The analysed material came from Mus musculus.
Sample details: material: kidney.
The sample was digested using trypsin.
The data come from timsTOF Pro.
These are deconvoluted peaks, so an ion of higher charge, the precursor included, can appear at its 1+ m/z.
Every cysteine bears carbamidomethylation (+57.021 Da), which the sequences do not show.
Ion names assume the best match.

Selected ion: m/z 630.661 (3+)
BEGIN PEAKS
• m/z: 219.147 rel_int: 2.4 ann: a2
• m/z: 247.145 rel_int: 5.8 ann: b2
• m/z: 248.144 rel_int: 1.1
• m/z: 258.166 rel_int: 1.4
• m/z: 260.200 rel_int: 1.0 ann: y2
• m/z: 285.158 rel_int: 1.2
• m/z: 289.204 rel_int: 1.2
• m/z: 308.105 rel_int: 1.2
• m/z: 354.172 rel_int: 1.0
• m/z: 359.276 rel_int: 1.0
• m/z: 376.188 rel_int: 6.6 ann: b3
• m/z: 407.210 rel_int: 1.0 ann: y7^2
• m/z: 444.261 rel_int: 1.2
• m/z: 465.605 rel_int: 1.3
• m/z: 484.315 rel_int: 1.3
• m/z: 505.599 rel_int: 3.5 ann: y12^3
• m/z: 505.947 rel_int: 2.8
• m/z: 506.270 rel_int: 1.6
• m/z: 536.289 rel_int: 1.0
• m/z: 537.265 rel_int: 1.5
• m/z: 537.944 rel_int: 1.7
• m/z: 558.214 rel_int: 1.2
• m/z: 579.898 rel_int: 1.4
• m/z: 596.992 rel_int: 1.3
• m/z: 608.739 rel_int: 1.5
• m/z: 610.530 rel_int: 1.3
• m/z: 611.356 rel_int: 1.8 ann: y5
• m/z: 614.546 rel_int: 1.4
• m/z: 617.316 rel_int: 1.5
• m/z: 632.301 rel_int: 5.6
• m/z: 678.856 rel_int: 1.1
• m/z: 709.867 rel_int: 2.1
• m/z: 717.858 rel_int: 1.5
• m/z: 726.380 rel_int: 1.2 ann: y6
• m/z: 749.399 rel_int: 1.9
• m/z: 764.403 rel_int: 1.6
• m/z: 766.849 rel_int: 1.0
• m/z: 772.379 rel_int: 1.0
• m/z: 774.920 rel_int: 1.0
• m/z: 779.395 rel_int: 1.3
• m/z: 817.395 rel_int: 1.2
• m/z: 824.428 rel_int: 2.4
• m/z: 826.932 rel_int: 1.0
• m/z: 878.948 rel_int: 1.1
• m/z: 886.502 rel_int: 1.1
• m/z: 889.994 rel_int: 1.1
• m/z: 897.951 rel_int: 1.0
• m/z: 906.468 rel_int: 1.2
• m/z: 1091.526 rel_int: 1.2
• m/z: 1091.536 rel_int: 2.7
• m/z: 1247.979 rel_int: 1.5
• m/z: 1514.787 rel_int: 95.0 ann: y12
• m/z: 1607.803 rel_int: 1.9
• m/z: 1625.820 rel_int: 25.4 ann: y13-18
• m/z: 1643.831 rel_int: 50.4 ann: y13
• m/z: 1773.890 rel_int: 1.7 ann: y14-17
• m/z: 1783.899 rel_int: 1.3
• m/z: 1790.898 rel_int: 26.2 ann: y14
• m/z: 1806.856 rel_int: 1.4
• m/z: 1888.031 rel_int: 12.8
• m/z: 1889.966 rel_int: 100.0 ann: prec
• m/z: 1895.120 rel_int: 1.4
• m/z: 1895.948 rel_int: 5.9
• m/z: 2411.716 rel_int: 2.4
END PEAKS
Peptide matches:
1) VFEPK[+86.0368]LNYSDHDVIK - probable, 90%
Modifications: hydroxyisobutyrylation on K5
Chemical formula: C87H132N20O27
Bond coverage: 7 of 14
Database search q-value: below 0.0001
Species: Mus musculus
Observed mass: 1888.961 Da
Residues the ladder does not order: P4-Y8, H11-V13, I14-K15